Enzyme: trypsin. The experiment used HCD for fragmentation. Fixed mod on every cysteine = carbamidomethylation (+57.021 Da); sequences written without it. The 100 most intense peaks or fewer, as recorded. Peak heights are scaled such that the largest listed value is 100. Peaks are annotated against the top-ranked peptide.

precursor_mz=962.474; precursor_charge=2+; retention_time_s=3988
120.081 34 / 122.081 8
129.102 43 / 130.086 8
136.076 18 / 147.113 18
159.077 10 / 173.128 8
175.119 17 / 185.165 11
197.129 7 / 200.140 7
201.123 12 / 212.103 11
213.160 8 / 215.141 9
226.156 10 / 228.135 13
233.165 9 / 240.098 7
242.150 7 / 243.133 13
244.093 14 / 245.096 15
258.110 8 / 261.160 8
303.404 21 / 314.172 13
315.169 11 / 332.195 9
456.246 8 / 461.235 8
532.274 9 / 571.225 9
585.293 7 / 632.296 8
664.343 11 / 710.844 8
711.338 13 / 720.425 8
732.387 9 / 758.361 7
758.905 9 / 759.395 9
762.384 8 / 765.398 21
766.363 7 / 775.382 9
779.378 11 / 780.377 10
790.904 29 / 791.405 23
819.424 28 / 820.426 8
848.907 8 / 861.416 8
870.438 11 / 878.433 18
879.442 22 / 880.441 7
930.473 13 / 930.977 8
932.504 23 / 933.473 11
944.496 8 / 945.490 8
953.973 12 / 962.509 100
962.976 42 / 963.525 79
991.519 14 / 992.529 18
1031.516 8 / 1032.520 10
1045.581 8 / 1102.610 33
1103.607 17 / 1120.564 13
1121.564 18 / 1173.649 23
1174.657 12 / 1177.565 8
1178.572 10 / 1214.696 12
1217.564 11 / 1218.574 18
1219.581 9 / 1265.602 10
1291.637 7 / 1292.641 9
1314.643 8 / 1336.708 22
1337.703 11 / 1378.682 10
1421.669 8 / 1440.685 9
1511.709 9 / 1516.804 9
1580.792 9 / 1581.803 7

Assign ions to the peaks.
mz,ion
147.113,y1
332.195,y3
461.235,y4
532.274,y5
732.387,y7
819.424,y8
932.504,y9
1045.581,y10
1102.610,y11
1173.649,y12
1336.708,y13
1580.792,y15
790.904,y15^2
159.077,b2
129.102,y1-18
130.086,y1-17
200.140,y2-18
201.123,y2-17
315.169,y3-17
1516.804,y15-64
758.905,y15-64^2
212.103,b3-18
571.225,b6-17
930.473,p-64^2
953.973,p-17^2
242.150,int. AGL
314.172,int. LAE
136.076,Y immonium
791.405,y15^2 M+1
820.426,y8 M+1
930.977,p-64^2 M+1
1103.607,y11 M+1
1174.657,y12 M+1
1337.703,y13 M+1
1581.803,y15 M+1

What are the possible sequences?
  GTANPM(+15.99)YAGLISSLAENAK - 0.99